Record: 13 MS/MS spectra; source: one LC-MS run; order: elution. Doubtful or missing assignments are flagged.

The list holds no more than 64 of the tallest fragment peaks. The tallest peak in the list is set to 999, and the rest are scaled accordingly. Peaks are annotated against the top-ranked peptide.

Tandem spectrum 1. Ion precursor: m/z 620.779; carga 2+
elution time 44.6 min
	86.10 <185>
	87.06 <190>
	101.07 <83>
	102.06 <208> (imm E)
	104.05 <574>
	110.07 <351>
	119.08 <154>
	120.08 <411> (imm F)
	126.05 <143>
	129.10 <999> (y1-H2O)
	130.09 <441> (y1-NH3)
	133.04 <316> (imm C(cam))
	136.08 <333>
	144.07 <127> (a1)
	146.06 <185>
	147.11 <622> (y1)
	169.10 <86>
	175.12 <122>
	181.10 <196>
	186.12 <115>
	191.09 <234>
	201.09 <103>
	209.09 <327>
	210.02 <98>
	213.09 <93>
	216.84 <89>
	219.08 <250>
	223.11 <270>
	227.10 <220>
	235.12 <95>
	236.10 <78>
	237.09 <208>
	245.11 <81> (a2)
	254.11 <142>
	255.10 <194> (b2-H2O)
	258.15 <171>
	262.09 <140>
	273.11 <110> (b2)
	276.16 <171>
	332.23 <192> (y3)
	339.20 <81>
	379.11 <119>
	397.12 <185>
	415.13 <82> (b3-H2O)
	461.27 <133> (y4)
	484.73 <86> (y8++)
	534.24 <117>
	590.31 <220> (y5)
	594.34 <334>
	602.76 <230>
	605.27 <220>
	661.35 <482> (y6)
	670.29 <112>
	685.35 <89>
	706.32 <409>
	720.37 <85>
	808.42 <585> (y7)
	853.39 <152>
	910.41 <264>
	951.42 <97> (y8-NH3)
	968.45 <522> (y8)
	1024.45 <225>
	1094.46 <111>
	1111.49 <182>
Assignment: [Acetyl]-ETC[Carbamidomethyl]FAEEGKK
ID confidence: toss-up
Also possible: -
Measured neutral mass: 1239.543 Da

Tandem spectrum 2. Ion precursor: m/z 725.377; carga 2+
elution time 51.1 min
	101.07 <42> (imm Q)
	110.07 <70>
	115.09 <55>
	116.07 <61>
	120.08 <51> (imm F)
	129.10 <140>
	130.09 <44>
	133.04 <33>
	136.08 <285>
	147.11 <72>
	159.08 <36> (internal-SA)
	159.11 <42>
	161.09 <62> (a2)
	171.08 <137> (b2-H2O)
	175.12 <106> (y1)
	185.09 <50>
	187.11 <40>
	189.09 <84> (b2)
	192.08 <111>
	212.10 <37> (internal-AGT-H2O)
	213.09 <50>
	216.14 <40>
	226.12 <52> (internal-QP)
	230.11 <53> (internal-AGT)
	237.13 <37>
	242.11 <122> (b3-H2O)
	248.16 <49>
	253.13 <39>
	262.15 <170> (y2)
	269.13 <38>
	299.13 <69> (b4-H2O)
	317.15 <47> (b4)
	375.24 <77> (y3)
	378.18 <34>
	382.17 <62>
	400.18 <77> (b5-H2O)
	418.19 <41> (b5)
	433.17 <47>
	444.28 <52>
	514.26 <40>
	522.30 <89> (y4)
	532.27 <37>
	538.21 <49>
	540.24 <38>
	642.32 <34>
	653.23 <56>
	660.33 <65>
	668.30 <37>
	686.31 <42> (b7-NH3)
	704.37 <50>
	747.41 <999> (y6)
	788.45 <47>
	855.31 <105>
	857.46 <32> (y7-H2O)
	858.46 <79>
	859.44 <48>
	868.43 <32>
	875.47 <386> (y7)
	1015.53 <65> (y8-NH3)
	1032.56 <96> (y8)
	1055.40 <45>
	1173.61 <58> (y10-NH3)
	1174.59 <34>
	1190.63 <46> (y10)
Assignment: TSAGTR[Deamidated]QPQFISR
ID confidence: very likely
Also possible: -
Calculated mass: 1448.7372 Da; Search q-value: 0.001; From protein: Vitronectin (VTN, P04004); Residues: 325-337; Species: Homo sapiens; Measured neutral mass: 1448.739 Da; Residues whose order the peaks leave open: T1-S2, P8-Q9

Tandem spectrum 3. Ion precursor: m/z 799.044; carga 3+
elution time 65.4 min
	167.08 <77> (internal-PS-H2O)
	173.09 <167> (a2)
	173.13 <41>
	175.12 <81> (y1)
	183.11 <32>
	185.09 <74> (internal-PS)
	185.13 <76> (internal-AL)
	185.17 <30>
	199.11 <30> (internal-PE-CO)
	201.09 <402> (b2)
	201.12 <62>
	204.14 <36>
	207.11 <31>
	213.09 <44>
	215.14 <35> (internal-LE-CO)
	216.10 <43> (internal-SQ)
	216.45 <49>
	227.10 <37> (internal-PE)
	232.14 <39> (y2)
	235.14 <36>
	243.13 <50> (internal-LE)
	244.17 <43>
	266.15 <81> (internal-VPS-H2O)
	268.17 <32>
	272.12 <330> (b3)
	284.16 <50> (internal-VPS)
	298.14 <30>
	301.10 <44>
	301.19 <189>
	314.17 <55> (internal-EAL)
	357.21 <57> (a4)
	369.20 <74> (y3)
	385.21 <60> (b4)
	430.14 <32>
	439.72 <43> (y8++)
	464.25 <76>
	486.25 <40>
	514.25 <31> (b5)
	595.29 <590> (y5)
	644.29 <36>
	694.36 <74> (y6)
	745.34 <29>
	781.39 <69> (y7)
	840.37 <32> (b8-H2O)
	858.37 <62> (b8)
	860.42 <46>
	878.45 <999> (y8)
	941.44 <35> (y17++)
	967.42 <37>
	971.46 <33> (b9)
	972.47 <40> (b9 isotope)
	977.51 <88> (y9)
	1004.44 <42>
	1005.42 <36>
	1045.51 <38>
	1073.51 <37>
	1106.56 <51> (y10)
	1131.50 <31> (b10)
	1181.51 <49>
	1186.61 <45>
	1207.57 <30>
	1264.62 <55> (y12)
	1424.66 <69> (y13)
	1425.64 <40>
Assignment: AEALESQELC[Carbamidomethyl]GTEVPSVPEHGR
ID confidence: near certain
Also possible: -
Calculated mass: 2394.1122 Da; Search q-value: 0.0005; From protein: Alpha-2-macroglobulin (A2M, P01023); Residues: 874-895; Species: Homo sapiens; Measured neutral mass: 2394.110 Da; Residues whose order the peaks leave open: A1-E2, S6-E8, G11-T12, P18-E19

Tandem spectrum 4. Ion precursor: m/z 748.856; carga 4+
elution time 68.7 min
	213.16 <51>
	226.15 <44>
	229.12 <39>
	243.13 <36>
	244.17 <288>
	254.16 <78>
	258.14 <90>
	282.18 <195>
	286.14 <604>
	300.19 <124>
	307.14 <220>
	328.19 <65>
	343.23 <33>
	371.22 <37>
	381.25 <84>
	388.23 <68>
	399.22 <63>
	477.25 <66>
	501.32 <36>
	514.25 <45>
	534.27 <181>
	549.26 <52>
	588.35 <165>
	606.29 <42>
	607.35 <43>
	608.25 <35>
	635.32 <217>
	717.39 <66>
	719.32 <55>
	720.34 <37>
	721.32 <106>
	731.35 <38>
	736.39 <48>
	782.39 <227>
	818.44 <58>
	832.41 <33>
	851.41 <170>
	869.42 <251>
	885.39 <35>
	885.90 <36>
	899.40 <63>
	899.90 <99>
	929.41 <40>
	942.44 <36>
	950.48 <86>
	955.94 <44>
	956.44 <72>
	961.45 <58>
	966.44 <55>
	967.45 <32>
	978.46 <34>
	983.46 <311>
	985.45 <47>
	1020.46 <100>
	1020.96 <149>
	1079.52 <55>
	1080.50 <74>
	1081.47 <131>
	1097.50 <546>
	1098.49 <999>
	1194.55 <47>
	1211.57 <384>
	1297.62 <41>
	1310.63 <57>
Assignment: unknown
Measured neutral mass: 2991.395 Da

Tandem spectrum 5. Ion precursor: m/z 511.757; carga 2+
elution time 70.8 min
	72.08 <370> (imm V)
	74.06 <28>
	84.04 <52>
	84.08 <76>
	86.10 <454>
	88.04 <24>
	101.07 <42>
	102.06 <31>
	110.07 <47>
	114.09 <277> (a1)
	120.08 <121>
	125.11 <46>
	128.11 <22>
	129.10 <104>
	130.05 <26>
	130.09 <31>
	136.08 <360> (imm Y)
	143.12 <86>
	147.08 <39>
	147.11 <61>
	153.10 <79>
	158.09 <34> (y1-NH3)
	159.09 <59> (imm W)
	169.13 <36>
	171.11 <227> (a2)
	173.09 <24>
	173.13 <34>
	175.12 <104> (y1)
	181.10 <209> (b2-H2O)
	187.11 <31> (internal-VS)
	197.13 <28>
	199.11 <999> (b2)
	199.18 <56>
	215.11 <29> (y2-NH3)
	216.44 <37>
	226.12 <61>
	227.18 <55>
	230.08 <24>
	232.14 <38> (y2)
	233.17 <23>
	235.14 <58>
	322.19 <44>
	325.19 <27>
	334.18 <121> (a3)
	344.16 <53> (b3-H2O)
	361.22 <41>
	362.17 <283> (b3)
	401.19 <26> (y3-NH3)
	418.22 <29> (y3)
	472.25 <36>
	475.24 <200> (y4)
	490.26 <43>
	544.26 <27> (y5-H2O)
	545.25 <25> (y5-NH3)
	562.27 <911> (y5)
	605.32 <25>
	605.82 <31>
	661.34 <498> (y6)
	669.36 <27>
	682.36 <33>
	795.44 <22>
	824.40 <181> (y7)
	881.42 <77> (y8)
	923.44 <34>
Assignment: [Acetyl]-VGYVSGWGR
ID confidence: very likely
Also possible: -
Calculated mass: 1021.4981 Da; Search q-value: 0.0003; From protein: Haptoglobin (HP, P00738); Residues: 278-286; Species: Homo sapiens; Measured neutral mass: 1021.499 Da; Residues whose order the peaks leave open: none

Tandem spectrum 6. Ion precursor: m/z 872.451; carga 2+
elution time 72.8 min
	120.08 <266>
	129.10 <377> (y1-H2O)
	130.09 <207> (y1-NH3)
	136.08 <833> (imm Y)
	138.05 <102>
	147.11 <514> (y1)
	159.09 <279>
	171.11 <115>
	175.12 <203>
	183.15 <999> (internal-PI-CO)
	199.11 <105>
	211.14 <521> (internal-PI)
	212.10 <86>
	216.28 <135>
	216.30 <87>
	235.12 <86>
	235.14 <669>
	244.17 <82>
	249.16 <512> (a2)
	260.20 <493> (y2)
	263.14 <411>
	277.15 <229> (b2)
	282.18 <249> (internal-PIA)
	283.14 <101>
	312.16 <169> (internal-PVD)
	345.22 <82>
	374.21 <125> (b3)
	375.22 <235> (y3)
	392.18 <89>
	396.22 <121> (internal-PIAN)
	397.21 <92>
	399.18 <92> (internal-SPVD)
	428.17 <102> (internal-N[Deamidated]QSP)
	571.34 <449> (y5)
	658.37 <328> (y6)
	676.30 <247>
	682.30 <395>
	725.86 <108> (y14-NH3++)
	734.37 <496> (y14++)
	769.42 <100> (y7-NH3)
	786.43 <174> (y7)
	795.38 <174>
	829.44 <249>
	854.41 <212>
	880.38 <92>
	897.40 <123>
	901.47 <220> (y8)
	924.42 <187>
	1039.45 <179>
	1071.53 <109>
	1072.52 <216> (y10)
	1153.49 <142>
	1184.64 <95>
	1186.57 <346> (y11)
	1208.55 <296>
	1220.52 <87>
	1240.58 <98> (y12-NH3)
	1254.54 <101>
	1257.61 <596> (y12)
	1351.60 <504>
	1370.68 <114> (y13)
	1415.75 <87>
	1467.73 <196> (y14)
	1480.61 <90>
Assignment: LYPIANGNN[Deamidated]QSPVDIK
ID confidence: very likely
Also possible: -
Calculated mass: 1742.8839 Da; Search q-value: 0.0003; From protein: Carbonic anhydrase 1 (CA1, P00915); Residues: 20-35; Species: Homo sapiens; Measured neutral mass: 1742.887 Da; Residues whose order the peaks leave open: L1-Y2, G7-N8, P12-V13

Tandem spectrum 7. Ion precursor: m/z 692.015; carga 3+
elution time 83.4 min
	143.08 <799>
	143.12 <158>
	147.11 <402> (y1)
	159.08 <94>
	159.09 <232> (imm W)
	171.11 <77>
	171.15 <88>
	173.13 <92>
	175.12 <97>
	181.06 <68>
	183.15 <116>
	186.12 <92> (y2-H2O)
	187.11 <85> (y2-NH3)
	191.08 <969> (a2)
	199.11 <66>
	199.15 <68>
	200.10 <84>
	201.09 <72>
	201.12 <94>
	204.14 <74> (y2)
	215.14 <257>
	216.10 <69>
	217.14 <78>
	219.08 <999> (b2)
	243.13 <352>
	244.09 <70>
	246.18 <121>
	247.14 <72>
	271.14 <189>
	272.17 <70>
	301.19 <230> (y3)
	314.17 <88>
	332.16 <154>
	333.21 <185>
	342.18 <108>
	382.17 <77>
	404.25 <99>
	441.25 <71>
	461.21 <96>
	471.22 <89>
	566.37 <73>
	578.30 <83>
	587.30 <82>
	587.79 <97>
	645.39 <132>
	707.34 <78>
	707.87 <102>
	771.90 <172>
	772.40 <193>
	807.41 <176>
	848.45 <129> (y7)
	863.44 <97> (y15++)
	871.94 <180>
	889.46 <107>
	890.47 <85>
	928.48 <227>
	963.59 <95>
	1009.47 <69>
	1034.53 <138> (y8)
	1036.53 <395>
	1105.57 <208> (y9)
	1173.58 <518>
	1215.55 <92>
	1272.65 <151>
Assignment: MSQGISSYLAWYQQKPGK as its M+2 isotope
ID confidence: likely
Also possible: -
Measured neutral mass: 2073.023 Da (M+2 peak)

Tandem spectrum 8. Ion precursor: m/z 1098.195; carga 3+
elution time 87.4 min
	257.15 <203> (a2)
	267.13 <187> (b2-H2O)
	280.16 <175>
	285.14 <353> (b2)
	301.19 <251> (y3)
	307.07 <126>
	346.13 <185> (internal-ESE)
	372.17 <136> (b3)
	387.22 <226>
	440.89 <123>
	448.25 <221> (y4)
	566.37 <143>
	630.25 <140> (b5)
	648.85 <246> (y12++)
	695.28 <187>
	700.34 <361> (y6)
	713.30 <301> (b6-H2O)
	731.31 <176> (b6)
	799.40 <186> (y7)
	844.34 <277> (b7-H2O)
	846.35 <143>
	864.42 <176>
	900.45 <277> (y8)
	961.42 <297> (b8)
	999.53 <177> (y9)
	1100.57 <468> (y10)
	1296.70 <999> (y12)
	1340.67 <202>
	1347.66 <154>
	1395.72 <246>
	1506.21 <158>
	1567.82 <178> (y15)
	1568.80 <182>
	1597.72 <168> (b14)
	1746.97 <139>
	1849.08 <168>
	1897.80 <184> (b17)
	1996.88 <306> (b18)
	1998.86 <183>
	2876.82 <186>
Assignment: [Acetyl]-LESEETMVLEAHDAQGDVPVTVTVHDFPGK
ID confidence: very likely
Also possible: -
Calculated mass: 3291.5605 Da; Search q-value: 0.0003; From protein: Complement C3 (C3, P01024); Residues: 36-65; Species: Homo sapiens; Measured neutral mass: 3291.563 Da; Residues whose order the peaks leave open: L1-E2, M7-V8, L9-A14, G16-D17, P19-V20, H25-D26, P28-K30

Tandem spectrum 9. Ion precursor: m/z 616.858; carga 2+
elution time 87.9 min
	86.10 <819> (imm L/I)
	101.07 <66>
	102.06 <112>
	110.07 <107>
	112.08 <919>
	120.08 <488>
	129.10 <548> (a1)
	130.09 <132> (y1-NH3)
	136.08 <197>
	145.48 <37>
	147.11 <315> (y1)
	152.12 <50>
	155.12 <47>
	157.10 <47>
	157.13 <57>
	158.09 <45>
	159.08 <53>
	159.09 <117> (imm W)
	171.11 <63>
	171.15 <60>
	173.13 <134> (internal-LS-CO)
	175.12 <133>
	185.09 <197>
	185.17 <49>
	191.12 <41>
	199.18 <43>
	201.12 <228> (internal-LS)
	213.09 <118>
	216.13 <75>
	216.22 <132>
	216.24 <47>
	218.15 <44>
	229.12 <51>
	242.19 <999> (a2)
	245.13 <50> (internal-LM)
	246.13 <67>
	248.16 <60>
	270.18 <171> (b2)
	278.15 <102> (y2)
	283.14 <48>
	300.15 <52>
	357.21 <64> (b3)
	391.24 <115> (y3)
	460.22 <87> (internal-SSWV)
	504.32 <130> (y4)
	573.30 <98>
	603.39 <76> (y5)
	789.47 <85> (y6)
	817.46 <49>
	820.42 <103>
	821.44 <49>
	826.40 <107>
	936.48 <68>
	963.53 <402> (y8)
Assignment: K[Formyl]LSSWVLLMK
ID confidence: likely
Also possible: [Formyl]-KLSSWVLLMK [long shot]
From protein: Alpha-1-antitrypsin (SERPINA1, P01009); Residues: 258-267; Species: Homo sapiens; Measured neutral mass: 1231.701 Da

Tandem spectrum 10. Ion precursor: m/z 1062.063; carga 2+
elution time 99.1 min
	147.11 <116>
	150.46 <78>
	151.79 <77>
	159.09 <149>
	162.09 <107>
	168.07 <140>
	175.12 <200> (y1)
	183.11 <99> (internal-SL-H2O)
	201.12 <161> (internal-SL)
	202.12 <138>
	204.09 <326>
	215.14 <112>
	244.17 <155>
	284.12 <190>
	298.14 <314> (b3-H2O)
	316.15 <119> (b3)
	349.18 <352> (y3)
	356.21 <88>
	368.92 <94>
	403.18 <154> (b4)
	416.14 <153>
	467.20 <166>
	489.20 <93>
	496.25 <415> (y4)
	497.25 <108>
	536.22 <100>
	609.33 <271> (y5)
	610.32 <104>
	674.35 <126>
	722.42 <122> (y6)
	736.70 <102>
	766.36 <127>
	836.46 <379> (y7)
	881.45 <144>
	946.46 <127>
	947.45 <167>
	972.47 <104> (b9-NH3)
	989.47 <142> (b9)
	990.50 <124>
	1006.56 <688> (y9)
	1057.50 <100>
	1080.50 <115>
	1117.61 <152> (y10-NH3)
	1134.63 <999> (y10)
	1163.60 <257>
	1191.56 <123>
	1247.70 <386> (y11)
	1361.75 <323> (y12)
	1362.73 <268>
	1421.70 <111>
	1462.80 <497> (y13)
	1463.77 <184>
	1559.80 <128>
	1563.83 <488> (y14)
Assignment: DSLSR[Deamidated]TTNIQGINLLFSSR
ID confidence: near certain
Also possible: -
Calculated mass: 2122.1018 Da; Measured neutral mass: 2122.111 Da; Residues whose order the peaks leave open: D1-L3, G11-I12

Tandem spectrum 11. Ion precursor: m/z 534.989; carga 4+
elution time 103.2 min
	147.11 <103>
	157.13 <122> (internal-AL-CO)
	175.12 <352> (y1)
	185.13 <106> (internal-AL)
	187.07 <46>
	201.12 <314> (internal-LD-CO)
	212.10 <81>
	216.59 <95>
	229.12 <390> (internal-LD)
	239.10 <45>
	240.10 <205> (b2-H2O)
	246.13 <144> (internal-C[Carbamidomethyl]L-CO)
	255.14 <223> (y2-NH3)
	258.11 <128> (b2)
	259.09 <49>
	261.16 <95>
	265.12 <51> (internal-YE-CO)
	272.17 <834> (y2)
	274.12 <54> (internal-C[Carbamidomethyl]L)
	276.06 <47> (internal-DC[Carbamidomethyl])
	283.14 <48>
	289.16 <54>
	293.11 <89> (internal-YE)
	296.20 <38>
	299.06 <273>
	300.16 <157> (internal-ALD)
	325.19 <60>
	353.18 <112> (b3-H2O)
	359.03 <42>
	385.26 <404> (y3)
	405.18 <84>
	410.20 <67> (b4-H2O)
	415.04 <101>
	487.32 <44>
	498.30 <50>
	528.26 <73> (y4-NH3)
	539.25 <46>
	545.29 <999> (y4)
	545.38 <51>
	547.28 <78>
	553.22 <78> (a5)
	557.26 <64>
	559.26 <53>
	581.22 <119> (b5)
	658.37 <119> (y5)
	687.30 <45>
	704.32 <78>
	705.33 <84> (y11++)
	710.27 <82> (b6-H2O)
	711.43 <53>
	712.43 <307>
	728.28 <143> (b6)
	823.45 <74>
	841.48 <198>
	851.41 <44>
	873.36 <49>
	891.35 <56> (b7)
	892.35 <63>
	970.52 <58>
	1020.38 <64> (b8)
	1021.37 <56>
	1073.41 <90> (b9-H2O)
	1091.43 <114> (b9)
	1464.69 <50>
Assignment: EQLGEFYEALDC[Carbamidomethyl]LC[Carbamidomethyl]IPR and an aluminium ion in place of three protons (+23.958 Da), position not fixed by the fragments
ID confidence: very likely
Also possible: -
From protein: Alpha-1-acid glycoprotein 2 (ORM2, P19652); Residues: 154-170; Species: Homo sapiens; Measured neutral mass: 2135.927 Da

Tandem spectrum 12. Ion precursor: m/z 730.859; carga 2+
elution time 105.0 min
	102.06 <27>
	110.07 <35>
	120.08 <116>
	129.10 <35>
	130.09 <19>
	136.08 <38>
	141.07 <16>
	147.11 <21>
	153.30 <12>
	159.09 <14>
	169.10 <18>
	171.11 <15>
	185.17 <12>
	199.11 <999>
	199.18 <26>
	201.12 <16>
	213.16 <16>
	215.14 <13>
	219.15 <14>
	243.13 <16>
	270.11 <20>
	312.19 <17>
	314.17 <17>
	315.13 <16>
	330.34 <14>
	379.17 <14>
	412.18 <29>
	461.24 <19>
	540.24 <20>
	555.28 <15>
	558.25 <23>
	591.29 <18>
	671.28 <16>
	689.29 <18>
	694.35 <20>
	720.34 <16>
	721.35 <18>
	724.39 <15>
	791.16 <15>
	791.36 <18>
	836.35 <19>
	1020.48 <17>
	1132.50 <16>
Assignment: no reliable match
Measured neutral mass: 1459.703 Da

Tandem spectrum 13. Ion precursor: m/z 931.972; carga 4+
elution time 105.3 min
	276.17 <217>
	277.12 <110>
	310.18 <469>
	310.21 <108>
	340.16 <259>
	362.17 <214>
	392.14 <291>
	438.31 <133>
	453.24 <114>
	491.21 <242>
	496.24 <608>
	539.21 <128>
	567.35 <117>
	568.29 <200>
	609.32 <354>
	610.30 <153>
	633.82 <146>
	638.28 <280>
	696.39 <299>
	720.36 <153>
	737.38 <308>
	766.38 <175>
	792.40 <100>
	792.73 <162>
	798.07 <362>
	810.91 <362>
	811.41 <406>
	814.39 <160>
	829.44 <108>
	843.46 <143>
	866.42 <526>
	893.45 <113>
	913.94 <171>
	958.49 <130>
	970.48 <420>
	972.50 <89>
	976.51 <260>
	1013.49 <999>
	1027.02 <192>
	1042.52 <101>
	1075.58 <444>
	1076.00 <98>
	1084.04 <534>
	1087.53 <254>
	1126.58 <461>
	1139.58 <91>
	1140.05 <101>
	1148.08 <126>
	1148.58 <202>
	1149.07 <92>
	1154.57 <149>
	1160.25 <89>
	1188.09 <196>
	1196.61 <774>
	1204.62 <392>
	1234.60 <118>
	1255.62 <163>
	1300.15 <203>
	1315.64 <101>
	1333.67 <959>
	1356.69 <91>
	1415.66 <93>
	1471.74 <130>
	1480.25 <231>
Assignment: none found
Measured neutral mass: 3723.859 Da

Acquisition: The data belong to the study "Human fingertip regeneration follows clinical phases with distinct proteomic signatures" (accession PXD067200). The sample was prepared from Homo sapiens. Sample conditions: material: wound fluid; clinical group: fingertip amputation wound; treatment: silicone finger cap. Digestion enzyme: trypsin. The instrument used was Q Exactive HF.